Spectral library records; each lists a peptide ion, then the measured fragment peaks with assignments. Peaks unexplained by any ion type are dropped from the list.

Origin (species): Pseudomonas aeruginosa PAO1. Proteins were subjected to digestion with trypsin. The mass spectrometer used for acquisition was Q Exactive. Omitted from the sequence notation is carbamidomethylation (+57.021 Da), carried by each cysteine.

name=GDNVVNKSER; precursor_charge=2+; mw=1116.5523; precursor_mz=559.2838
Mass & INTENSITY & label \\
87.056 & 48 & imm(N) \\
175.119 & 33 & y1 \\
287.097 & 48 & b3 \\
358.173 & 34 & a4 \\
386.165 & 35 & b4 \\
391.196 & 27 & y3 \\
473.259 & 36 & y8 2+ \\
519.292 & 14 & y4 \\
550.775 & 17 & prec-NH3 2+ \\
633.329 & 71 & y5 \\
732.401 & 100 & y6 \\
831.469 & 15 & y7 \\
Certainty: 99%

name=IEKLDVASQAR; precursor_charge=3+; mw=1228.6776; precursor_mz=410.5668
Mass & INTENSITY & label \\
86.097 & 100 & imm(L/I) \\
102.055 & 26 & imm(E) \\
175.119 & 14 & y1 \\
215.139 & 12 & a2 \\
246.156 & 12 & y2 \\
371.230 & 8 & b3 \\
374.214 & 16 & y3 \\
461.247 & 74 & y4 \\
486.257 & 9 & int(EKLD) \\
532.284 & 42 & y5 \\
549.798 & 6 & y10-H2O 2+ \\
558.808 & 5 & y10 2+ \\
599.340 & 13 & b5 \\
631.353 & 11 & y6 \\
698.407 & 6 & b6 \\
746.379 & 15 & y7 \\
859.465 & 15 & y8 \\
Certainty: 99%

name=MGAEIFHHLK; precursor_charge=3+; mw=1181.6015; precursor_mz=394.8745
Mass & INTENSITY & label \\
84.045 & 5 & imm(E-H2O) \\
84.081 & 29 & imm(K-NH3) \\
86.097 & 49 & imm(L/I) \\
101.071 & 27 & int(GA-CO) \\
102.055 & 22 & imm(E) \\
104.053 & 100 & imm(M) \\
110.072 & 20 & imm(H) \\
120.081 & 34 & imm(F) \\
129.066 & 31 & int(GA) \\
129.102 & 23 & y1-H2O \\
130.086 & 8 & y1-NH3 \\
147.112 & 22 & y1 \\
189.068 & 6 & b2 \\
251.149 & 6 & int(HL) \\
258.107 & 33 & int(GAE) \\
260.196 & 8 & y2 \\
397.254 & 22 & y3 \\
397.732 & 5 & y6 2+ \\
422.189 & 6 & int(FHH) \\
453.253 & 15 & y7-H2O 2+ \\
497.780 & 5 & y8 2+ \\
526.288 & 18 & y9 2+ \\
534.311 & 18 & y4 \\
681.382 & 34 & y5 \\
794.461 & 8 & y6 \\
Certainty: 99%

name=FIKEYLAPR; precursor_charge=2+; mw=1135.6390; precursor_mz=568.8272
Mass & INTENSITY & label \\
84.081 & 38 & imm(K-NH3) \\
86.097 & 100 & imm(L/I) \\
120.081 & 50 & imm(F) \\
175.119 & 48 & y1 \\
233.164 & 71 & a2 \\
343.209 & 14 & y3 \\
438.752 & 44 & y7 2+ \\
456.294 & 16 & y4 \\
619.356 & 51 & y5 \\
748.398 & 78 & y6 \\
876.495 & 59 & y7 \\
Certainty: 99%

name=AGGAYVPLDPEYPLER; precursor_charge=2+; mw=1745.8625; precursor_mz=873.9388
Mass & INTENSITY & label \\
136.075 & 8 & imm(Y) \\
175.118 & 3 & y1 \\
186.086 & 4 & b3 \\
229.129 & 4 & a4 \\
257.124 & 14 & b4 \\
392.193 & 18 & a5 \\
420.185 & 25 & b5 \\
491.260 & 17 & a6 \\
514.301 & 3 & y4 \\
519.254 & 8 & b6 \\
614.815 & 3 & y10 2+ \\
677.365 & 10 & y5 \\
903.457 & 81 & y7 \\
1018.473 & 6 & y8 \\
1131.563 & 3 & y9 \\
1228.620 & 100 & y10 \\
1327.685 & 4 & y11 \\
Certainty: 99%